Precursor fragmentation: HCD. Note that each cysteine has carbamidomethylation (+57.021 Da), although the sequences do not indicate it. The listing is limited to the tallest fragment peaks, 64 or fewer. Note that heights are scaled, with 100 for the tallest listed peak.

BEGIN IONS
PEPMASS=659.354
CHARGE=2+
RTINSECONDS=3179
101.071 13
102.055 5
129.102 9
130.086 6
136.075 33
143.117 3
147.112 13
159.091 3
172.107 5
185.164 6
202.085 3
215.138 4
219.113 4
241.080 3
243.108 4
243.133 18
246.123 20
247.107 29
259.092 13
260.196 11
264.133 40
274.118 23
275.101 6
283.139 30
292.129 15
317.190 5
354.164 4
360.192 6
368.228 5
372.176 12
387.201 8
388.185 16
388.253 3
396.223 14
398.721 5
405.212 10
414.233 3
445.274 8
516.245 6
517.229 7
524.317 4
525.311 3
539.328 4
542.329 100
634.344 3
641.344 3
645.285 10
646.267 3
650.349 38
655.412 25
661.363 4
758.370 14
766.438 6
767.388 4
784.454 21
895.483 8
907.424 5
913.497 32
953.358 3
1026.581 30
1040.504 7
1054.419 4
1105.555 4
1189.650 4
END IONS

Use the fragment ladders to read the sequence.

For precursor m/z 659.354 and charge 2+: neutral mass 1316.693 Da.

Beginning at water plus a proton (19.018), read the y ions from the C-terminus:
y1 147.112: +128.094 = K
y2 260.196: +113.084 = L/I
y3 388.253: +128.057 = Q
y4 445.274: +57.021 = G
y5 542.329: +97.055 = P
y6 655.412: +113.083 = L/I
y7 784.454: +129.042 = E
y8 913.497: +129.043 = E
y9 1026.581: +113.084 = L/I
y10 1189.650: +163.069 = Y
The whole peptide (MH+) lies 128.05 above the last y ion, matching Q

The b-ion series, read from the N-terminus, with a start of 1.007 (one proton):
b2 292.129: +291.122 = a gap (could be Q + Y, in either order)
b3 405.212: +113.083 = L/I

Peptide match QYLEELPGQLK; calc. mass 1316.698 Da. Telling L from I takes more than these masses.

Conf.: confident
Annotated peaks: 542.329: y5; 264.133: a2; 650.349: precursor-H2O++; 136.075: Imm-Y; 913.497: y8; 1026.581: y9; 283.139: PGQ internal; 655.412: y6; 274.118: b2-H2O; 784.454: y7; 243.133: LE internal; 388.185: b3-NH3; 292.129: b2; 758.370: b6-H2O; 396.223: LPGQ internal; 147.112: y1; 101.071: a1; 259.092: EE internal; 372.176: LEE internal; 260.196: y2; 645.285: b5-H2O; 405.212: b3; 129.102: y1-H2O; 445.274: y4; 895.483: y8-H2O; 387.201: b3-H2O; 1040.504: b9-H2O; 517.229: b4-NH3; 275.101: b2-NH3; 130.086: y1-NH3; 516.245: b4-H2O; 766.438: y7-H2O; 102.055: Imm-E; 215.138: LE-CO internal; 1189.650: y10; 354.164: LEE-H2O internal; 241.080: EE-H2O internal; 388.253: y3; 646.267: b5-NH3